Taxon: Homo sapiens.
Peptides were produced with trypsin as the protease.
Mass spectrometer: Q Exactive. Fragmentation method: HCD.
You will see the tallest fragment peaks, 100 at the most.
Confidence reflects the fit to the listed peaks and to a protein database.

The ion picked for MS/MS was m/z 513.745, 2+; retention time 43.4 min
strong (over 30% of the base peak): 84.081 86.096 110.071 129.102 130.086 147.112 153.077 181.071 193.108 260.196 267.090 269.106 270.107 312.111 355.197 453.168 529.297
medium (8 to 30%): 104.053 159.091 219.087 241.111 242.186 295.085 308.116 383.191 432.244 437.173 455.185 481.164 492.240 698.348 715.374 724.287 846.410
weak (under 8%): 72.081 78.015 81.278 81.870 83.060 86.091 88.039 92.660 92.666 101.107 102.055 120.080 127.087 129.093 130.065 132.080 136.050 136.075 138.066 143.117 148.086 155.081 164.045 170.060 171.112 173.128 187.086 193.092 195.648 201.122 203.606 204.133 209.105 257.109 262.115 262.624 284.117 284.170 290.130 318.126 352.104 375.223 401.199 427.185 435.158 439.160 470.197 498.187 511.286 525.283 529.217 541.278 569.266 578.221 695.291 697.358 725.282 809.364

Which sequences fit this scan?
[Carbamyl]-HMWPGDIK
Estimated confidence: high

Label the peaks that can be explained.
84.081 imm K-NH3, 86.096 imm L/I, 88.039 imm D, 101.107 imm K, 104.053 imm M, 110.071 imm H, 127.087 internal-PG-CO, 129.102 y(1)-H2O, 130.086 y(1)-NH3, 147.112 y(1), 153.077 a(1), 155.081 internal-PG, 159.091 imm W, 181.071 b(1), 242.186 y(2)-H2O, 260.196 y(2), 270.107 internal-PGD, 284.117 a(2), 290.130 internal-MW-CO, 312.111 b(2), 318.126 internal-MW, 375.223 y(3), 383.191 internal-PGDI, 432.244 y(4), 470.197 a(3), 498.187 b(3), 511.286 y(5)-H2O, 529.297 y(5), 697.358 y(6)-H2O, 698.348 y(6)-NH3, 715.374 y(6), 846.410 y(7)

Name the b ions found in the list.
b1, b2 and b3.

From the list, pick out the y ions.
y1, y2, y3, y4, y5, y6 and y7.